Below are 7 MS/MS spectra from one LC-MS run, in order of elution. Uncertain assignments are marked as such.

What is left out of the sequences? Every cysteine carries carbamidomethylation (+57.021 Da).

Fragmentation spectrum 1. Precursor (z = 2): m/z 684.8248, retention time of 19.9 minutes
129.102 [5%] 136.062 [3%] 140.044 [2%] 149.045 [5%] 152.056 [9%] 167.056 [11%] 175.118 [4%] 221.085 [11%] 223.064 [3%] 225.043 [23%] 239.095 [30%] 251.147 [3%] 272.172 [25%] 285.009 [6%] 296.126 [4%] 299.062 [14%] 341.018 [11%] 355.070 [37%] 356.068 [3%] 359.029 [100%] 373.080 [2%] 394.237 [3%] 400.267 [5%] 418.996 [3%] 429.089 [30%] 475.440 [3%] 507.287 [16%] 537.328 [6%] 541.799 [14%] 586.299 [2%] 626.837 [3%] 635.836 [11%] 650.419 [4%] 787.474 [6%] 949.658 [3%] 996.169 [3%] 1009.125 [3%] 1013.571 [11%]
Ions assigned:
- y1+ +R, 175.118
- y2+ +P, 272.172
- y3+ +K, 400.267
- y4+ +H, 537.328
- y5+ +L, 650.419
- y6+ +H, 787.474
- y6++, 394.237
- y8+ +PE, 1013.571
- y8++, 507.287
- y9-H3PO4++, 541.799
- prec-H3PO4++, 635.836
ID: STS[+79.9663]PEHLHKPR (prob. 95%)
Mods: phosphorylation on S3
Precursor error: +0.2 ppm
Explained intensity: 24%
Cleavages seen: 7 of 10

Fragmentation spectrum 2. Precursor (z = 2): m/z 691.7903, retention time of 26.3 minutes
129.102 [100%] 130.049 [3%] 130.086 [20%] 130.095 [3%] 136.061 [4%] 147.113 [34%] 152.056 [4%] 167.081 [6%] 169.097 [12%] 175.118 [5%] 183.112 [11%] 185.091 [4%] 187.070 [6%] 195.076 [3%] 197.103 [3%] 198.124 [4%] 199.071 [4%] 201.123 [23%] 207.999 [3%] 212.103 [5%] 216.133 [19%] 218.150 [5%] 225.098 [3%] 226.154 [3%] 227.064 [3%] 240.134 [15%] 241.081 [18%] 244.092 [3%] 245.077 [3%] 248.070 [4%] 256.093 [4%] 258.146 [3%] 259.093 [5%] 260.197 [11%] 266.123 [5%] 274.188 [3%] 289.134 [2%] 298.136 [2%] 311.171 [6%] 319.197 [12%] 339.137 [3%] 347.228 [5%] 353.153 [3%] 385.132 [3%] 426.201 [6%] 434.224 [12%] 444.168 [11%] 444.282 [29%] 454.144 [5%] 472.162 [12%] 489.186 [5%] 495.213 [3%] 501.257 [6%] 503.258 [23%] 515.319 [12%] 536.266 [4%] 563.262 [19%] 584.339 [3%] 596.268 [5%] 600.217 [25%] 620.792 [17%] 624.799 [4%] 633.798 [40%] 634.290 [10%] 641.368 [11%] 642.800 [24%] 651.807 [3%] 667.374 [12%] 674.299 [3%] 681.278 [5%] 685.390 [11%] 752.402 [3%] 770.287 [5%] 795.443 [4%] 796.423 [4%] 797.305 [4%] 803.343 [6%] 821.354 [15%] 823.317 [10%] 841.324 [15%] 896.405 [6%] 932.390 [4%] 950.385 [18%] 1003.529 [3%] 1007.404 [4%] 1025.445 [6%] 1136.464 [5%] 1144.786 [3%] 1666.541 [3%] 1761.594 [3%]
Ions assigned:
- y1+ +K, 147.113
- y2+ +L, 260.197
- y3+ +S, 347.228
- y4+ +P, 444.282
- y5+ +A, 515.319
- b2+ +SC, 248.070
- b4+ +SH, 472.162
- b5+ +Q, 600.217
- y1-H2O+, 129.102
- y1-NH3+, 130.086
- y6-H3PO4+, 584.339
- y7-H3PO4+, 685.390
- b7-H3PO4+, 770.287
- b8-H3PO4+, 841.324
- a4+, 444.168
- prec-H3PO4++, 642.800
- internal CSH, 385.132
ID: SCSHQTS[+79.9663]APSLK (prob. 85%) / SCSHQT[+79.9663]SAPSLK (prob. 10%)
The doubt is over which residue is modified.
Mods: phosphorylation on S7
Precursor error: -2.7 ppm
Explained intensity: 39%
Cleavages seen: 8 of 11

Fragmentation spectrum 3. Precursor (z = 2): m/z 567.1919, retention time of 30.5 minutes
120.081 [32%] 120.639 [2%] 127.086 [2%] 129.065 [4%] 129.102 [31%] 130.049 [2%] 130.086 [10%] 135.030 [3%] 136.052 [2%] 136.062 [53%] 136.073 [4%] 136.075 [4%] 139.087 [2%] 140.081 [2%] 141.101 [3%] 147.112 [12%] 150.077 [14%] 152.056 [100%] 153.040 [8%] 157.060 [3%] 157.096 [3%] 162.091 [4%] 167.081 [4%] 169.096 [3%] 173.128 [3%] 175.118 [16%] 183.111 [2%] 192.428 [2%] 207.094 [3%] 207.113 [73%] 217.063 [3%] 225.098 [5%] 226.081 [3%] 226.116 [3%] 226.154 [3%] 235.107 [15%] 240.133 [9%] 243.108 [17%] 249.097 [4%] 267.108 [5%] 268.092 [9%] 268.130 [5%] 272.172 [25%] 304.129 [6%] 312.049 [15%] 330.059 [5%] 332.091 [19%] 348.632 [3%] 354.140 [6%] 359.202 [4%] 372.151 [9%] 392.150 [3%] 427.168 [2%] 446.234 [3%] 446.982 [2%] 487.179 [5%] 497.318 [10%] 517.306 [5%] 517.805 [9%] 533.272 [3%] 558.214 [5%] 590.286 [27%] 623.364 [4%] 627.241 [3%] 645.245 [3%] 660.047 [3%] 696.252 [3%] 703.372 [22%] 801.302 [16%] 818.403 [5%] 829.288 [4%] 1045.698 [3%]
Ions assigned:
- y2+ +HS, 243.108
- y3+ +E, 372.151
- y4+ +D, 487.179
- y5+ +A, 558.214
- y6+ +S, 645.245
- b2+ +SF, 235.107
- y2-H2O+, 225.098
- y3-H2O+, 354.140
- y6-H2O+, 627.241
- y8-H3PO4+, 801.302
- b3-H3PO4+, 304.129
- a2+, 207.113
- imm. F, 120.081
ID: SFS[+79.9663]SSADEHS (prob. 75%) / SFSS[+79.9663]SADEHS (prob. 20%)
The doubt is over which residue is modified.

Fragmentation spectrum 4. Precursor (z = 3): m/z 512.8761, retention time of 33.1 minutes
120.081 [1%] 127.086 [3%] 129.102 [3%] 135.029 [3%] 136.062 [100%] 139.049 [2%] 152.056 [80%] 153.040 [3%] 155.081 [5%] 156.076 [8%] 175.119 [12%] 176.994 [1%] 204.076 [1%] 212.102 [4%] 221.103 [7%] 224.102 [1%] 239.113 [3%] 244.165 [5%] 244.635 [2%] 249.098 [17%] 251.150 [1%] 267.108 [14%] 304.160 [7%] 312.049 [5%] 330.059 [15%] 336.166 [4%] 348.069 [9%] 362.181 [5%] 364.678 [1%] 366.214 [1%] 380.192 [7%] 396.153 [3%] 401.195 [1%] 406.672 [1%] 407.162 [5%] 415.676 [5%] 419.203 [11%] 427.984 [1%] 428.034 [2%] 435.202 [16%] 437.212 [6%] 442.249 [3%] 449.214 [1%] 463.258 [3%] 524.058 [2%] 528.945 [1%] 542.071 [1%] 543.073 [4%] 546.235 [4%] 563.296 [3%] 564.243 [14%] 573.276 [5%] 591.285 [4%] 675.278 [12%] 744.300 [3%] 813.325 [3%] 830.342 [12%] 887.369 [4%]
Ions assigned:
- y1+ +R, 175.119
- y2+ +E, 304.160
- y3+ +M, 435.202
- y4+ +E, 564.243
- b2+ +EH, 267.108
- b3+ +L, 380.192
- b4+ +G, 437.212
- b6+ +PG, 591.285
- y4-H2O+, 546.235
- y5-NH3+, 675.278
- b2-H2O+, 249.098
- b3-H2O+, 362.181
- b4-H2O+, 419.203
- b6-H2O+, 573.276
- a2+, 239.113
- a6+, 563.296
- internal GPG, 212.102
ID: EHLGPGS[+79.9663]SQEMER (prob. 50%) / EHLGPGSS[+79.9663]QEMER (prob. 50%)
The doubt is over which residue is modified.

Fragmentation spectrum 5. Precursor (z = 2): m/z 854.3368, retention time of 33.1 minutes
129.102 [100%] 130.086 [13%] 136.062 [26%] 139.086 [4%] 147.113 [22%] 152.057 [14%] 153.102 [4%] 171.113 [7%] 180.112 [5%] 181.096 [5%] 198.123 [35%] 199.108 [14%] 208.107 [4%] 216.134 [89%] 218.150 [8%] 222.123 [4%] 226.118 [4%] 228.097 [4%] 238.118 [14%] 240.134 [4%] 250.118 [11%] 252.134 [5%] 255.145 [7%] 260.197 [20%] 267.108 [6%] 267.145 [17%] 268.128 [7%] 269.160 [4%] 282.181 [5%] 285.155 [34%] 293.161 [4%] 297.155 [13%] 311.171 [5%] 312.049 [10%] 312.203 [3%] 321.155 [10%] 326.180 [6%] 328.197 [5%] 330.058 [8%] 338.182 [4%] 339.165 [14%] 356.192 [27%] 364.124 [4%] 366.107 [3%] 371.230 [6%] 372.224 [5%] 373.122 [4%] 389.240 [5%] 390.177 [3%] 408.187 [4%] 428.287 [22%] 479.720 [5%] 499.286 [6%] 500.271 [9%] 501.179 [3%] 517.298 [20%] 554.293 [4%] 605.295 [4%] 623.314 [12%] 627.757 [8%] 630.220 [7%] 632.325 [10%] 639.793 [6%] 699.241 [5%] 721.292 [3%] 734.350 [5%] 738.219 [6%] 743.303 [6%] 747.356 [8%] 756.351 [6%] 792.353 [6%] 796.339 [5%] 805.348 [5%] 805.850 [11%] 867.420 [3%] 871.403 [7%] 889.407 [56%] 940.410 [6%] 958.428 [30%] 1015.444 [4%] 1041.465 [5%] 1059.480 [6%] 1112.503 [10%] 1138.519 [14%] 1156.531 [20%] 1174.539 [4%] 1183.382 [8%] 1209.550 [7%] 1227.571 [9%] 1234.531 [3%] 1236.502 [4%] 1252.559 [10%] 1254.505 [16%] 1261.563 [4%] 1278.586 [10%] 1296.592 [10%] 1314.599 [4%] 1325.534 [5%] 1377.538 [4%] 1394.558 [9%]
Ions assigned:
- y1+ +K, 147.113
- y2+ +L, 260.197
- y3+ +E, 389.240
- y4+ +Q, 517.298
- y5+ +D, 632.325
- y6+ +C, 792.353
- y7+ +P, 889.407
- y10+ +PTS[+79.9663], 1254.505
- y10++, 627.757
- y11+ +A, 1325.534
- b2+ +SK, 216.134
- y1-H2O+, 129.102
- y1-NH3+, 130.086
- y3-H2O+, 371.230
- y4-H2O+, 499.286
- y4-NH3+, 500.271
- y7-H2O+, 871.403
- y8-H3PO4+, 958.428
- y8-H3PO4++, 479.720
- y9-H3PO4+, 1059.480
- y10-H3PO4+, 1156.531
- y10-H2O+, 1236.502
- y11-H3PO4+, 1227.571
- y12-H3PO4+, 1394.558
- b2-H2O+, 198.123
- b2-NH3+, 199.108
- b3-H3PO4+, 285.155
- b3-NH3+, 366.107
- b4-H3PO4+, 356.192
- b6-H3PO4+, 554.293
- b7-H3PO4+, 721.292
- prec-H3PO4++, 805.348
- internal PCDQ, 501.179
- internal PCDQE, 630.220
- internal PTS[+79.9663]PCD, 738.219
- internal PCDQEL, 743.303
ID: SKS[+79.9663]APTS[+79.9663]PCDQELK (prob. 95%)
Mods: phosphorylation on S3 and phosphorylation on S7
Precursor error: -2.0 ppm
Explained intensity: 58%
Cleavages seen: 10 of 13

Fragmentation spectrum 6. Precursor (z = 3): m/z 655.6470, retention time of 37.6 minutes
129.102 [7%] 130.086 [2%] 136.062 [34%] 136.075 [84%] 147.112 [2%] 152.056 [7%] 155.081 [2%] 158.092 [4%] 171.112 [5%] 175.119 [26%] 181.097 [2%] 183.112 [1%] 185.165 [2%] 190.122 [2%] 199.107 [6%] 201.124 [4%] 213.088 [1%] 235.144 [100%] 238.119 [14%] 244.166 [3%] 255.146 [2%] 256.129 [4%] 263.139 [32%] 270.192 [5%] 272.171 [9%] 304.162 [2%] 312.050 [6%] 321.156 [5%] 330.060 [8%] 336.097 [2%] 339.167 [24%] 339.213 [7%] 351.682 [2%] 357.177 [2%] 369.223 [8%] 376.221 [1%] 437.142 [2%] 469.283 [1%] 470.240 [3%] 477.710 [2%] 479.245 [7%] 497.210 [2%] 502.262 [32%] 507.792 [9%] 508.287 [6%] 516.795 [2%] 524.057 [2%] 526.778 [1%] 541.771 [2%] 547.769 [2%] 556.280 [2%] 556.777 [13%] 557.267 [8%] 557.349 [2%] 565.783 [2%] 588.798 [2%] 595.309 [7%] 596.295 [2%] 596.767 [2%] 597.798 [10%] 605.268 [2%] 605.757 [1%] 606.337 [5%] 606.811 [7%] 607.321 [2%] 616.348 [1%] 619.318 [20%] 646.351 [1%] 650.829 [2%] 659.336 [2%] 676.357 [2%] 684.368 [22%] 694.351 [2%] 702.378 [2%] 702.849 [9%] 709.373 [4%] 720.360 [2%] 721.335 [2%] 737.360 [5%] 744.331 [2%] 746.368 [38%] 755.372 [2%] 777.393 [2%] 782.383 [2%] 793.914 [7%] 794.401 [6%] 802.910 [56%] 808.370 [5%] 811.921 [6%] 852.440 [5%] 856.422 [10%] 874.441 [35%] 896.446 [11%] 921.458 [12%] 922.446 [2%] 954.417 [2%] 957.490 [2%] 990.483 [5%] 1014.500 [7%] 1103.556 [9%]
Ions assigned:
- y1+ +R, 175.119
- y2+ +E, 304.162
- y4+ +PT, 502.262
- b2+ +YV, 263.139
- b3+ +L, 376.221
- y1-NH3+, 158.092
- y6-H3PO4+, 684.368
- y8-H3PO4+, 896.446
- y9-H3PO4++, 526.778
- y10-H3PO4++, 595.309
- y11-H3PO4++, 659.336
- y12-H3PO4++, 702.849
- y13-H3PO4++, 746.368
- y14-H3PO4++, 802.910
- y15-H3PO4++, 852.440
- a2+, 235.144
- internal PT-CO, 171.112
- internal PT-H2O, 181.097
- internal LS-H2O, 183.112
- internal PT, 199.107
- internal LS, 201.124
- internal PD, 213.088
- imm. Y, 136.075
ID: YVLSSQHRPDIS[+79.9663]PTER (prob. 98%)
Mods: phosphorylation on S12
Precursor error: +2.0 ppm
Explained intensity: 52%
Cleavages seen: 5 of 15

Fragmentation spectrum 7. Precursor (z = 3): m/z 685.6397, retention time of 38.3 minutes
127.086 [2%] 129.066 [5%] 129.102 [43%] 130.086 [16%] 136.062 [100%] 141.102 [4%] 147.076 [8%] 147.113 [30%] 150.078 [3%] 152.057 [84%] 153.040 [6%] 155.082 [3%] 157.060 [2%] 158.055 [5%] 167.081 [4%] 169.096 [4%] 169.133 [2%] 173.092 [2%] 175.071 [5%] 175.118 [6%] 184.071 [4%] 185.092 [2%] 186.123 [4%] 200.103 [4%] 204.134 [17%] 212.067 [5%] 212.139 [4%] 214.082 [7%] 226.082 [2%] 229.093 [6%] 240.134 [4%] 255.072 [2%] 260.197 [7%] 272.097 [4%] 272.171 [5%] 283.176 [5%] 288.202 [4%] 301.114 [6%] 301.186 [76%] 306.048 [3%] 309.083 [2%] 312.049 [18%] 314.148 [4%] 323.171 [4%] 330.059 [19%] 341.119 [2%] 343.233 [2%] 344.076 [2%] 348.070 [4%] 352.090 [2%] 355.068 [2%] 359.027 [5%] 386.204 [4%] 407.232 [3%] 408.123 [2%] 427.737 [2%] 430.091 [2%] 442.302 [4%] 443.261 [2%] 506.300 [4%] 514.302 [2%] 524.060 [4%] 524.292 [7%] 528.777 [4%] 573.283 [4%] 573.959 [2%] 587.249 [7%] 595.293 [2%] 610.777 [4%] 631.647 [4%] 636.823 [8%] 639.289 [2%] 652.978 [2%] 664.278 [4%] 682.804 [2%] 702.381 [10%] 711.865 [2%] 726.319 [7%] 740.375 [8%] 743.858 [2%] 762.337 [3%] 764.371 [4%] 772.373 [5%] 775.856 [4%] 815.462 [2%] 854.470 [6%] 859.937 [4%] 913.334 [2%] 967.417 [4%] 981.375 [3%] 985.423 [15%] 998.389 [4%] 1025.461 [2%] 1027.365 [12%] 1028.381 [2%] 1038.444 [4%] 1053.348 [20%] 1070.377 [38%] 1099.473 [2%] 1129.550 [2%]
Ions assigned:
- y1+ +K, 147.113
- y2+ +L, 260.197
- y3+ +M[+15.9949], 407.232
- y4+ +V, 506.300
- y12++, 743.858
- y13++ +G, 772.373
- b2+ +SS, 175.071
- y1-H2O+, 129.102
- y1-NH3+, 130.086
- y3-CH4SO+, 343.233
- y4-CH4SO+, 442.302
- y10-CH4SO+, 1129.550
- y12-CH4SO++, 711.865
- y13-CH4SO++, 740.375
- b2-H2O+, 157.060
- b3-H2O+, 214.082
- b4-H3PO4+, 301.114
- b14-H3PO4++, 726.319
- b15-H3PO4++, 775.856
- a2+, 147.076
- prec-H3PO4+++, 652.978
ID: SSGS[+79.9663]LGHRPSQEMDVM[+15.9949]LK (prob. 60%) / S[+79.9663]SGSLGHRPSQEMDVM[+15.9949]LK (prob. 20%) / SS[+79.9663]GSLGHRPSQEMDVM[+15.9949]LK (prob. 10%)
The doubt is over which residue is modified.

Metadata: This sample is of Mus musculus origin. The study tests whether the Src inhibitor peptide TAT-Cx43266-283 acts against lung cancer brain metastasis, using cancer stem cells from the murine LLC lung cancer line in vitro and as intracranial implants in immunocompetent mice. Phosphoproteomics of cells or brain tumour tissue was used to find signalling pathways changed by the peptide. Conditions of this sample: extract: phosphopeptides (titanium dioxide enrichment). Digestion enzyme: trypsin. Instrument = Q Exactive.